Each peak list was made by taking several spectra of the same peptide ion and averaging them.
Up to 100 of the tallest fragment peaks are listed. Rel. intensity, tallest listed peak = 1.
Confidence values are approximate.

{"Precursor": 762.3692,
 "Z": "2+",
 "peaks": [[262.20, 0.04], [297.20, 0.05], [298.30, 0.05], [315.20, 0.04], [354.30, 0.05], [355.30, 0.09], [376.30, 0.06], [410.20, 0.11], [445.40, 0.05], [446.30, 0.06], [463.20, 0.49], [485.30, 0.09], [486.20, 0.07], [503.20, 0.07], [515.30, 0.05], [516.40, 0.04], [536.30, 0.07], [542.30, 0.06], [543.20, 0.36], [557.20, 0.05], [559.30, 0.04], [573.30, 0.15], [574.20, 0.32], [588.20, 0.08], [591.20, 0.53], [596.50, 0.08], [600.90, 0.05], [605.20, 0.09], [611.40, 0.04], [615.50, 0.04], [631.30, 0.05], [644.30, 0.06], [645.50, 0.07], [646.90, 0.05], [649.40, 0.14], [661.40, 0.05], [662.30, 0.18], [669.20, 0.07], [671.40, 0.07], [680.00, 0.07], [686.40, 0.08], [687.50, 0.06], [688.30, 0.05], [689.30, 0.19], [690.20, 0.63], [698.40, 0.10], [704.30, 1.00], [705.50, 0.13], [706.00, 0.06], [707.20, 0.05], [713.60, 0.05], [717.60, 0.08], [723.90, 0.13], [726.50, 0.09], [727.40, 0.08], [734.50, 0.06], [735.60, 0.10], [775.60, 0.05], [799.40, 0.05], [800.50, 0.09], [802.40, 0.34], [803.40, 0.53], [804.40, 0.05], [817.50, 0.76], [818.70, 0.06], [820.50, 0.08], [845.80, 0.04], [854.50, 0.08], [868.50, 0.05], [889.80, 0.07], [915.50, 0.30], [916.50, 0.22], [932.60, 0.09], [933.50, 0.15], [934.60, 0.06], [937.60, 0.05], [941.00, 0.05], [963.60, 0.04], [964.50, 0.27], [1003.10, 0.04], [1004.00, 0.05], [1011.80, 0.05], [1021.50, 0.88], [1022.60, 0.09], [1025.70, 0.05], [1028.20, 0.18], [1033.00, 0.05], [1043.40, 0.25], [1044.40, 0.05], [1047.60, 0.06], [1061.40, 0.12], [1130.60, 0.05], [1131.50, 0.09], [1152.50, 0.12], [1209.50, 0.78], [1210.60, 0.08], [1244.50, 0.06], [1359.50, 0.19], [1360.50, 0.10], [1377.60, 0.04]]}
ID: QWGMGFLLQSNDK
Conf.: almost certain
Modified residues: none
Formula: C68H102N18O20S
Bonds covered: 11 of 12
From protein: Protease 3 (ptrA, P05458)
Organism: Escherichia coli
Stretches of unproven order: D12-K13
Annotated peaks: 704.30 = y6 | 1021.50 = y9 | 1209.50 = y11 | 817.50 = y7 | 690.20 = b6-NH3 | 591.20 = y5 | 463.20 = y4 | 543.20 = b5-NH3 | 802.40 = b7-H2O | 574.20 = y5-NH3 | 915.50 = b8-H2O | 964.50 = y8 | 1043.40 = b9-H2O | 916.50 = b8-H2O isotope | 1359.50 = b12-H2O | 689.30 = b6-H2O | 573.30 = y5-H2O | 933.50 = b8 | 1152.50 = y10 | 1061.40 = b9 | 698.40 = y12^2 | 1360.50 = b12-H2O isotope | 485.30 = b4-H2O | 605.20 = y11^2 | 1131.50 = b10-NH3 | 1022.60 = y9 isotope | 1210.60 = y11 isotope | 686.40 = y6-H2O | 820.50 = b7 | 503.20 = b4 | 376.30 = y3 | 542.30 = b5-H2O | 1244.50 = b11-H2O | 934.60 = b8 isotope | 1130.60 = b10-H2O | 799.40 = y7-H2O | 297.20 = b2-H2O | 315.20 = b2 | 262.20 = y2

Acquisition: The sample material stems from Escherichia coli. The spectra were recorded with CID fragmentation. MS2 resolution: low (0.5 m/z tolerance).